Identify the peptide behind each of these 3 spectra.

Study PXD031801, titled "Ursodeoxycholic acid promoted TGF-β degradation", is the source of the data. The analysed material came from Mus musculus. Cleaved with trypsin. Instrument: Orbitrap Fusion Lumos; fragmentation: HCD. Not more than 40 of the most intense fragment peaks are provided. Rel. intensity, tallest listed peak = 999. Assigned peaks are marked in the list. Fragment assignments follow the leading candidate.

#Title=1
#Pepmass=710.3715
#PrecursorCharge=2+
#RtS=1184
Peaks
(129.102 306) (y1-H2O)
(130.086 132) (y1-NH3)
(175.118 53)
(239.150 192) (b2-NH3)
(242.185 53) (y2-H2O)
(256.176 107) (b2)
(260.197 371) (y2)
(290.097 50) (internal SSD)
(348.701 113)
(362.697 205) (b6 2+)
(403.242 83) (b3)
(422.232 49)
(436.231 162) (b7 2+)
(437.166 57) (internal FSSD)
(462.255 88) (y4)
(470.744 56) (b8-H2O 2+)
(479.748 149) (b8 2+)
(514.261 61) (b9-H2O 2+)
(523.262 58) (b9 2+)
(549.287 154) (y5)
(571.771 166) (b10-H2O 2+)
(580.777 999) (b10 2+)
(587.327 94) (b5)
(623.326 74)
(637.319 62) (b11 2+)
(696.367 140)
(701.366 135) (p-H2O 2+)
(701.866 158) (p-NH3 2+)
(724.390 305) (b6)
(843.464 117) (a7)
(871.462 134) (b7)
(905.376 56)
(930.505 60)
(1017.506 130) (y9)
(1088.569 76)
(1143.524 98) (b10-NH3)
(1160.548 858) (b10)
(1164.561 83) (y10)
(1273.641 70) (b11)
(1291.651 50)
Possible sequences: {"VRFPSHFSSDLK": 0.99}

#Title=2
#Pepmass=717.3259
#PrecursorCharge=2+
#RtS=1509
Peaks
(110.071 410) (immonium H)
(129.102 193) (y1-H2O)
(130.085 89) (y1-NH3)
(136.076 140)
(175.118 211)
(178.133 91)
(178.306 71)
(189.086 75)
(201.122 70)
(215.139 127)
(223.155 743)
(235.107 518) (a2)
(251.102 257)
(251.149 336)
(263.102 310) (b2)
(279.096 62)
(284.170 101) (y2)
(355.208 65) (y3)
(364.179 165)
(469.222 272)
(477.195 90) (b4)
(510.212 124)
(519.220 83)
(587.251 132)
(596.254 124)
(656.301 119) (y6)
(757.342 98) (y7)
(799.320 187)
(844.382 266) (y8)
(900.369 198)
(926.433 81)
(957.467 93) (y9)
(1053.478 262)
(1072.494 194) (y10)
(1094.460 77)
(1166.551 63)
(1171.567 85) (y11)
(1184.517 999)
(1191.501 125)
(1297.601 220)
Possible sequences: {"DFVDLSTGEDAHK": 0.90}
Likely co-fragmented peptide: HIMGQNVADYMR/2 at m/z 717.83, with y1 175.118, b2 251.149, y3 469.222, y9 1053.478, y10 1184.517, y11 1297.601

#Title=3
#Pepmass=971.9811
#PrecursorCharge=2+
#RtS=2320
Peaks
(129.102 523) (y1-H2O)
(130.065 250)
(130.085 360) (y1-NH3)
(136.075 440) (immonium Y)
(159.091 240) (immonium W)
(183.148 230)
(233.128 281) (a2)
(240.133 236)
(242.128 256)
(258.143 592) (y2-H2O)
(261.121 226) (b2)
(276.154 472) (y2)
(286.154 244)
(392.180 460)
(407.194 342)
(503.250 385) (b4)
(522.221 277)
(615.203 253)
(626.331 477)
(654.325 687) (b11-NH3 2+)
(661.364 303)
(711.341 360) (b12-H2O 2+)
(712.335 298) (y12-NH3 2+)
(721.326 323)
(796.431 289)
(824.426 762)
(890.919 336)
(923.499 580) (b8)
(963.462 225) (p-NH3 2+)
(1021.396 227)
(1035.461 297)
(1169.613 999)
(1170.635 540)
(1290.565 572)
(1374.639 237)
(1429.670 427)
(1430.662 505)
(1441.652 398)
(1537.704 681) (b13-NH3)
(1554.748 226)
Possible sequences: {"YPIEHGIITNWDDIEK": 0.90}